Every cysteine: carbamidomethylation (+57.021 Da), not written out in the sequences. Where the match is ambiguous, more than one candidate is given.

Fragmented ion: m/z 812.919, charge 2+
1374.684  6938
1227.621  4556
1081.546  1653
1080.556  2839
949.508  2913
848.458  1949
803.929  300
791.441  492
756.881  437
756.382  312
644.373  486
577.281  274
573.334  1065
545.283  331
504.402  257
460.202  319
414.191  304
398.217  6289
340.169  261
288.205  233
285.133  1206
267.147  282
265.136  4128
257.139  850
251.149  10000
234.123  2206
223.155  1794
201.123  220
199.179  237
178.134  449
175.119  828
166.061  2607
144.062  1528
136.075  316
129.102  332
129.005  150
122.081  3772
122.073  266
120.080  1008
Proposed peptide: LHFFMTGFAPLTSR, probability 0.99
Chemical formula: C77H113N19O18S
Theoretical neutral mass: 1623.8232 Da
Share of listed intensity explained: 69%
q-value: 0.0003
Neutral mass: 1623.823 Da
Interpreted peaks:
251.15	b2
1374.68	y12
398.22	b3
1227.62	y11
949.51	y9
1080.56	y10
848.46	y8
223.16	a2
285.13	int(HF)
573.33	y5
120.08	imm(F)
257.14	int(HF-CO)
175.12	y1
791.44	y7
644.37	y6
756.88	y13++ isotope
545.28	b4
756.38	y13++

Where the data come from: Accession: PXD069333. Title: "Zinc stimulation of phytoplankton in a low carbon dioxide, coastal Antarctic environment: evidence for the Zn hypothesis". The sample: organism: marine phytoplankton community (marine metagenome); material: seawater particulate biomass on GFF filter; setting: coastal Antarctic surface ocean, shipboard incubation. The peptides come from proteins digested with trypsin. Instrument: Orbitrap Fusion.